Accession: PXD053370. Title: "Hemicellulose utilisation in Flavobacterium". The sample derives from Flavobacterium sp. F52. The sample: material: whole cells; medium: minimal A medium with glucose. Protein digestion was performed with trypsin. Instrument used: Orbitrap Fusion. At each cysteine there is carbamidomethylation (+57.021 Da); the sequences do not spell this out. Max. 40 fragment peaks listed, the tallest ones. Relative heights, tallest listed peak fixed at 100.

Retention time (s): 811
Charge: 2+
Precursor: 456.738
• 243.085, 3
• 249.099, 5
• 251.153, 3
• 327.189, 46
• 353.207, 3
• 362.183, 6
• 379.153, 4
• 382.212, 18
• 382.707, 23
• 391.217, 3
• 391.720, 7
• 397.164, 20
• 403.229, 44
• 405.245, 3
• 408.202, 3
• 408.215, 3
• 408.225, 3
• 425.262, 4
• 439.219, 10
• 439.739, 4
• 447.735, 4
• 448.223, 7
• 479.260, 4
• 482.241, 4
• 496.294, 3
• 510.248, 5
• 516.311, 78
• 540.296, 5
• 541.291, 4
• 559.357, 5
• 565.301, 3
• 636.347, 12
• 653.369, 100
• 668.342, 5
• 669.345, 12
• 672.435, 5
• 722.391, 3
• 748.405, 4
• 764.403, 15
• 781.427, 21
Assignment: MQHIIDR
Confidence in the match: 99%
Runners-up: n/a
Modified residues: none; Bond coverage: 4 of 6; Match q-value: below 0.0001; Residues whose order the peaks leave open: I5-R7
Peak identities:
y5: 653.369
y4: 516.311
y5^2+: 327.189
y3: 403.229
y6-17^2+: 382.707
y6: 781.427
b3: 397.164
y6-18^2+: 382.212
y6-17: 764.403
y5-17: 636.347
precursor-17^2+: 448.223
b4: 510.248
internal-HIID: 479.260
b3-18: 379.153
precursor-18^2+: 447.735
y6^2+: 391.217